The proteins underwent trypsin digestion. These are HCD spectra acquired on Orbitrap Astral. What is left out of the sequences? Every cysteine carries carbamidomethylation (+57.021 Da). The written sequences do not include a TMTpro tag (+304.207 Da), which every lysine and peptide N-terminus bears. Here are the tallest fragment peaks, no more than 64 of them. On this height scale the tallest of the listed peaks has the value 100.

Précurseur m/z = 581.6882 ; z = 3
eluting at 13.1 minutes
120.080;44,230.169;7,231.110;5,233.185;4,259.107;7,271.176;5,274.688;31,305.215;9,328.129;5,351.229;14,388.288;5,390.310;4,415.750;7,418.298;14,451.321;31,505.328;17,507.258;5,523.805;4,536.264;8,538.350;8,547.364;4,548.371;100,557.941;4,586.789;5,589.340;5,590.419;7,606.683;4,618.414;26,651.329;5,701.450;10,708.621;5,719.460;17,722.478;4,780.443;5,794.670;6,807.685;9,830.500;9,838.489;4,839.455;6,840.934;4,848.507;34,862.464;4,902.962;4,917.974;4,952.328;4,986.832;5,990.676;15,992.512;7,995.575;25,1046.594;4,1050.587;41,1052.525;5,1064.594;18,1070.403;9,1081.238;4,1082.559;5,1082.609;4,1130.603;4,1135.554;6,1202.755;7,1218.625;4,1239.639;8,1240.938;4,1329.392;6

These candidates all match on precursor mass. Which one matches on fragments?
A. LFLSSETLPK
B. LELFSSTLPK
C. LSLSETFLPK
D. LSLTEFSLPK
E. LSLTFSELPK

Option D. Matched b and y ions: 5 for A, 5 for B, 7 for C, 10 for D and 8 for E.

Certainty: 99%
Labelled peaks: {"120.08": "Imm-F", "274.69": "y2++", "305.22": "whole tag", "390.31": "a1", "418.30": "b1", "451.32": "y1", "505.33": "b2", "548.37": "y2", "590.42": "a3", "618.41": "b3", "701.45": "b4-H2O", "719.46": "b4", "830.50": "b5-H2O", "848.51": "b5", "995.58": "b6", "1064.59": "b7-H2O", "1082.61": "b7"}